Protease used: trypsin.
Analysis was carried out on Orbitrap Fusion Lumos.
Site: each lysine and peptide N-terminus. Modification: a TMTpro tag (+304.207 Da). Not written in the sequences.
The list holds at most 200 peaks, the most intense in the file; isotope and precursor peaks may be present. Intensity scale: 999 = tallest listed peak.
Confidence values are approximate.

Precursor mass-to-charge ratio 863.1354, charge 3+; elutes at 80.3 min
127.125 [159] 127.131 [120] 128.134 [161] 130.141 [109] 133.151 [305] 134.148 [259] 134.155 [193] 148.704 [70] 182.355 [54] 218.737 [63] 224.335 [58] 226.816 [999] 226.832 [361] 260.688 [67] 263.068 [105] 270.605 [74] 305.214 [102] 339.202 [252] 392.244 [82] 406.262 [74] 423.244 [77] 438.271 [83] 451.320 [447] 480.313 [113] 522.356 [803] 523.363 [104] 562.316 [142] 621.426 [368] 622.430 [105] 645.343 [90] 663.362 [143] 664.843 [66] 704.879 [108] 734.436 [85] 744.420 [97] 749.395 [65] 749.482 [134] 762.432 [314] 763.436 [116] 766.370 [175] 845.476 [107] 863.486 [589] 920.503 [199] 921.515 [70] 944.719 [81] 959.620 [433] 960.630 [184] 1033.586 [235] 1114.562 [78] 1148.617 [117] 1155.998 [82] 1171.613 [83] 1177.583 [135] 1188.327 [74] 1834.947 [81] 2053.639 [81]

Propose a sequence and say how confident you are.
  EGATVTGLDM[Oxidation]GFEPLQVAK, probability 99%

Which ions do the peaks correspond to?
451.32 -> y1, 522.36 -> y2, 621.43 -> y3, 749.48 -> y4, 959.62 -> y6, 480.31 -> y6++, 562.32 -> b3, 663.36 -> b4, 762.43 -> b5, 920.50 -> b7, 1033.59 -> b8, 1148.62 -> b9, 744.42 -> b5-H2O, 845.48 -> b6-H2O, 406.26 -> a1, 734.44 -> a5, 263.07 -> int(DM[Oxidation]), 339.20 -> int(PLQ), 438.27 -> int(PLQV), 305.21 -> whole tag, 127.13 -> reporter ion, 127.13 -> reporter ion, 128.13 -> reporter ion, 130.14 -> reporter ion, 133.15 -> reporter ion, 134.15 -> reporter ion, 134.16 -> reporter ion, 523.36 -> y2 M+1, 622.43 -> y3 M+1, 763.44 -> b5 M+1, 960.63 -> y6 M+1